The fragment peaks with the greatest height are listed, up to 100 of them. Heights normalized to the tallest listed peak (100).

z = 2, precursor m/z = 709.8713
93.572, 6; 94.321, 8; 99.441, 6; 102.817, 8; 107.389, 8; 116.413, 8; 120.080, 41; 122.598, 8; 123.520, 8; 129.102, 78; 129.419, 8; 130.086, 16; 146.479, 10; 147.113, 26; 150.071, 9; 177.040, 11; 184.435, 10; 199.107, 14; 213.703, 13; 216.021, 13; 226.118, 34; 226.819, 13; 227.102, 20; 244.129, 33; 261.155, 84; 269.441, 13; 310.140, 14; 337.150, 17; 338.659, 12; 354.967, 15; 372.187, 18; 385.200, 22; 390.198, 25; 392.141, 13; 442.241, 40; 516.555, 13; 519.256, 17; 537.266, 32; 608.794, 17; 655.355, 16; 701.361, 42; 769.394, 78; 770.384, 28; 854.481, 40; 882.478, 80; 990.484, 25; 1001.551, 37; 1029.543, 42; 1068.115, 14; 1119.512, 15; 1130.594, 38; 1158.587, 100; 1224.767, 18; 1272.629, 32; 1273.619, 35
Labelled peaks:
m/z 147.11: y1 +K
m/z 261.16: y2 +N
m/z 390.20: y3 +E
m/z 537.27: y4 +F
m/z 442.24: b4
m/z 655.36: b6 +NV
m/z 769.39: b7 +N
m/z 385.20: b7^2+
m/z 882.48: b8 +L
m/z 1029.54: b9 +F
m/z 1158.59: b10 +E
m/z 1272.63: b11 +N
m/z 129.10: y1-H2O
m/z 130.09: y1-NH3
m/z 244.13: y2-NH3
m/z 372.19: y3-H2O
m/z 519.26: y4-H2O
m/z 854.48: a8
m/z 1001.55: a9
m/z 1130.59: a10
m/z 701.36: parent-NH3^2+
m/z 120.08: immonium F
Match: LRGDNVNLFENK (confidence 0.99)
Monoisotopic mass: 1417.7314 Da; Share of listed intensity explained: 67%; Cleavages seen: 7 of 11; Order not shown by the fragments: L1-D4, N5-V6

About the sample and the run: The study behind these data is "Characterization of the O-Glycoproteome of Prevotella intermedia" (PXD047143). The sample material stems from Prevotella intermedia ATCC 25611 = DSM 20706. Conditions of this sample: strain: ATCC 25611. The enzyme used for digestion was trypsin. Mass spectrometer used: Orbitrap Fusion Lumos.